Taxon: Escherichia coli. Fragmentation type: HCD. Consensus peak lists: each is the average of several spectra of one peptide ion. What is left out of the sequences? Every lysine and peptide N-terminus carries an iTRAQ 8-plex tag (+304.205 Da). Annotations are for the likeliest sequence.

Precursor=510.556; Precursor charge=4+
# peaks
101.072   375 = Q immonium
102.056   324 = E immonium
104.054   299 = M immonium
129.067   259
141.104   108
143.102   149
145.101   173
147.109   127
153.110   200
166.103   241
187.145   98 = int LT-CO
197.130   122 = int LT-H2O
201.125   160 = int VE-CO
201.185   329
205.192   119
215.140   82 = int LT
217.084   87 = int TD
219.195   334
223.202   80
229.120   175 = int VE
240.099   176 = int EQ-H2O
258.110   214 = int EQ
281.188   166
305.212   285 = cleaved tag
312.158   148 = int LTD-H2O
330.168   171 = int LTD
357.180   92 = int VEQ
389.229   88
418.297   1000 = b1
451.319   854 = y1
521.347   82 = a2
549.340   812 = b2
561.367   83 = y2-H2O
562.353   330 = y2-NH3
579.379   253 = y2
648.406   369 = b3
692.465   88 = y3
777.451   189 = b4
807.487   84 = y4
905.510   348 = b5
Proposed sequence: LMVEQILTDLQK (prob. 99%)
Modified residues: only the fixed ones
Formula: C77[13C]14H159N21[15N]2O26S
Calculated mass: 2038.1958 Da
Explained intensity: 75%
Backbone bonds with an ion: 9 of 11